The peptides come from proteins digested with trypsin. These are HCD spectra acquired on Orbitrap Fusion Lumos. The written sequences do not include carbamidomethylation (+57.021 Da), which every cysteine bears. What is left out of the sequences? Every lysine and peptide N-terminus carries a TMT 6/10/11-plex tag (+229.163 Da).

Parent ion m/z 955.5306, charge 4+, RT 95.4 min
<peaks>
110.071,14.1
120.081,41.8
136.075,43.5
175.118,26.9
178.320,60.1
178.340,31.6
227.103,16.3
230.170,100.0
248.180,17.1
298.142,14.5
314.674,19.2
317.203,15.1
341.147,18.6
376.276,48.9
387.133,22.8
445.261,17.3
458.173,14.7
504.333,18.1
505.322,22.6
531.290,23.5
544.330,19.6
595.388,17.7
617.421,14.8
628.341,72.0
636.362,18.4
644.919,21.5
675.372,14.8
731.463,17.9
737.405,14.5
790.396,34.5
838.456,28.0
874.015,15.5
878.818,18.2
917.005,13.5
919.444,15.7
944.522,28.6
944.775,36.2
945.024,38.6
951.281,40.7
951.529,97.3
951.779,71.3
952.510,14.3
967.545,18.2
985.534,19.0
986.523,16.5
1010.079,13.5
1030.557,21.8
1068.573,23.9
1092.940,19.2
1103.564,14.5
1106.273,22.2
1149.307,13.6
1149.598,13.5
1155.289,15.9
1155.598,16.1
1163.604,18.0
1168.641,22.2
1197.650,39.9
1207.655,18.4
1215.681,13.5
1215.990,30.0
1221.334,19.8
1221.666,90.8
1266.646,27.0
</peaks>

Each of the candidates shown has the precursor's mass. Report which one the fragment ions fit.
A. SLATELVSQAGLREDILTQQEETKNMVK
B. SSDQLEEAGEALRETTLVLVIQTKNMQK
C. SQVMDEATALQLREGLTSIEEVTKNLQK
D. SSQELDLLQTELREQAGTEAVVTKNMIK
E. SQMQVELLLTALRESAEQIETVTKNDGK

C, namely SQVMDEATALQLREGLTSIEEVTKNLQK. How many b and y ions does each candidate match? 3 for A, 3 for B, 14 for C, 3 for D and 3 for E.

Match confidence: near certain, 99%
Fragment annotation: 376.276 is y1 | 504.333 is y2 | 617.421 is y3 | 731.463 is y4 | 595.388 is y6++ | 644.919 is y7++ | 874.015 is y11++ | 317.203 is b1 | 445.261 is b2 | 544.330 is b3 | 675.372 is b4 | 790.396 is b5 | 919.444 is b6 | 986.523 is b16++ | 951.281 is p-NH3++++ | 230.170 is cleaved tag | 951.529 is p-NH3++++ isotope | 951.779 is p-NH3++++ 2nd isotope